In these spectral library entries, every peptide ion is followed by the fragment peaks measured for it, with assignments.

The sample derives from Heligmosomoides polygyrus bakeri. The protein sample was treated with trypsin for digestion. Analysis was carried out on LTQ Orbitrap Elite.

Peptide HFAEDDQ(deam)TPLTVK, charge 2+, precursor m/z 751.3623
110.070 53 imm H
120.080 3 imm F
130.085 5 y1-17
136.075 3
138.065 6
147.112 18 y1
183.145 3
191.117 3 internal FA-28
201.113 2
219.113 4 internal FA
230.080 3
246.181 17 y2
249.158 4
257.140 60 a2
268.128 3
285.134 100 b2
294.181 17 internal TPL-18
312.192 8 internal TPL
338.162 13 b3-18
347.228 19 y3
356.170 11 b3
359.119 5
393.248 2
411.260 2 internal PLTV
460.262 3
464.178 5 b8-18^2
473.186 3 b8^2
485.215 8 b4
488.163 9
512.705 6 b9-18^2
516.240 4
521.711 3 b9^2
539.349 2
557.366 31 y5
600.242 6 b5
610.764 2
619.769 4 b11-18^2
628.775 6 b11^2
658.414 8 y6
669.307 3 b12-18^2
682.833 3 y12^2
715.269 8 b6
729.353 4
733.352 3
742.359 31 precursor-18^2
787.457 6 y7
844.311 8 b7
868.335 4
902.481 8 y8
917.366 2 a8
927.350 12 b8-18
945.359 33 b8
1017.512 11 y9
1127.515 3
1146.554 15 y10
1155.498 10 b10
1199.579 3 y11-18
1217.591 67 y11
1224.537 2
1238.532 8 b11-18
1256.544 7 b11
1337.604 3 b12-18
1355.614 4 b12
1364.658 29 y12
Probability: 0.99

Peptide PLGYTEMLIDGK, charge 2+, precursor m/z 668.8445
110.071 1
120.080 1
127.086 2
136.075 4 imm Y
147.112 4 y1
155.081 1
171.103 2
183.149 100 a2
193.097 1
204.134 25 y2
211.144 38 b2
221.103 1
231.098 1 internal TE
268.166 24 b3
301.151 2 y3-18
319.161 23 y3
334.176 1 internal LGY
362.136 3 internal TEM
374.174 1 internal EML
403.234 15
414.235 1 y4-18
432.244 15 y4
451.183 2 internal GYTE
473.244 1 internal MLID
475.223 3 internal TEML
506.225 1
514.266 2 b5-18
532.281 2 b5
545.329 10 y5
564.244 2
582.224 4
588.305 1
620.323 2 y11^2
625.310 4
638.285 1
643.310 2 b6-18
650.287 1
659.842 5 precursor-18^2
661.322 5 b6
676.365 10 y6
695.308 9
703.334 1
716.362 2
764.366 1 a7
774.347 1 b7-18
780.401 1
787.404 1 y7-18
790.380 2
792.361 6 b7
805.414 10 y7
808.391 6
877.450 2
906.460 27 y8
921.475 1
924.432 4
1018.524 2 b9
1036.500 2
1069.524 9 y9
1108.537 4 y10-18
1126.544 72 y10
1133.556 3 b10
1239.629 25 y11
1249.615 2
Probability: 0.99

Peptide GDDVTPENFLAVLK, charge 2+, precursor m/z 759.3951
127.052 2
130.083 2
145.060 1 a2
147.112 5 y1
159.076 1
171.101 1
173.067 10
187.107 10 internal DV-28
199.108 2 internal TP
201.123 8 internal VT
215.102 5 internal DV
227.102 3 internal PE
231.062 2 internal DD
260.197 9 y2
270.082 4
274.103 5
284.153 1
288.082 67 b3
298.140 3 internal DVT-18
316.150 9 internal DVT
323.135 2 internal PEN-18
328.149 2 internal TPE
330.128 1 internal DDV
341.145 16 internal PEN
344.108 8
359.169 30
369.141 2 b4-18
371.120 9
387.151 17 b4
389.130 20
415.180 2
425.166 2
430.299 9 y4
446.241 1 internal NFLA
452.178 2
460.204 15 a5
470.189 11 b5-18
488.200 32 b5
515.801 33 y9^2
543.386 4 y5
557.312 1
566.324 16 y10^2
573.302 2
589.263 1
601.299 4 internal PENFL
644.341 1
655.310 3
672.336 10 internal PENFLA
690.455 3 y6
702.348 1
743.411 2
750.391 4 precursor-18^2
754.378 3
771.404 10
804.499 6 y7
867.463 1
872.453 3
884.488 5
933.542 5 y8
985.533 1
1030.592 100 y9
1087.618 2
1131.640 34 y10
1230.709 2 y11
Probability: 0.99

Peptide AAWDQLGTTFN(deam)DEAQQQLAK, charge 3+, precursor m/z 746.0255
101.070 6 imm Q
102.056 13 imm E
120.080 35 imm F
129.098 21
130.086 7 y1-17
147.109 24
159.087 21
185.115 10
187.088 6
213.135 7
215.130 6
218.150 24 y2
221.128 8
231.082 6
244.121 13
276.165 6
289.185 11
298.176 6
301.114 9
331.230 9 y3
343.179 6
403.212 60
412.160 6
430.175 9 internal WDQ
444.189 6 b4
452.731 22
459.293 8 y4
463.229 9
509.273 8
516.312 23
534.122 11
573.284 9 y10^2
574.303 6
577.275 14
587.352 13 y5
646.811 14 y11^2
663.383 37
685.331 11 b6
690.355 14
715.416 16 y6
723.845 14
774.415 10
779.366 9
786.449 20 y7
791.443 26
805.384 71
876.456 10
902.472 7
904.452 100
908.421 6
915.495 15 y8
920.486 17
926.436 7 b9-18
1017.536 38
1030.507 7 y9
1034.525 13
1074.518 16 y19-17^2
1091.543 36
1128.521 6 y10-17
1145.549 43 y10
1203.575 20
1213.572 10
1220.587 25
1292.604 8 y11
Probability: 0.98

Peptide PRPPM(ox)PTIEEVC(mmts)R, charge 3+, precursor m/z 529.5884
105.066 7
110.071 15
120.080 44
129.101 28
136.075 9
143.117 11
147.112 20
171.112 33
173.128 55
175.118 15 y1
181.096 7
185.164 20
199.148 30
201.123 13
207.112 11
210.639 55
213.137 26
216.098 14
219.149 18
224.637 13 b4^2
233.093 26
235.090 20
244.165 10
252.155 36
254.161 30 b2
261.090 43
263.083 26
266.156 19
270.181 12
284.197 28
298.155 99 b5^2
351.214 19 b3
374.170 15
376.174 16
383.237 21
388.200 37 b7-18^2
397.205 24 b7^2
415.248 35
423.185 13 y3
427.183 8
430.744 11
480.190 15
496.731 19 y8^2
502.262 20
508.256 35 precursor-64^3
523.585 30 precursor-18^3
552.227 33 y4
573.289 87
581.236 60
595.303 60 b5
628.342 8
635.300 8 y11-64^2
667.302 13 y11^2
673.359 51
681.272 89 y5
691.781 23
772.428 66
794.363 100
809.342 17
829.487 25
839.483 14
895.404 20 y7
942.534 66
992.455 57 y8
Probability: 0.90
Alternative assignments: PRPP(ox)MPTIEEVC(mmts)R	0.05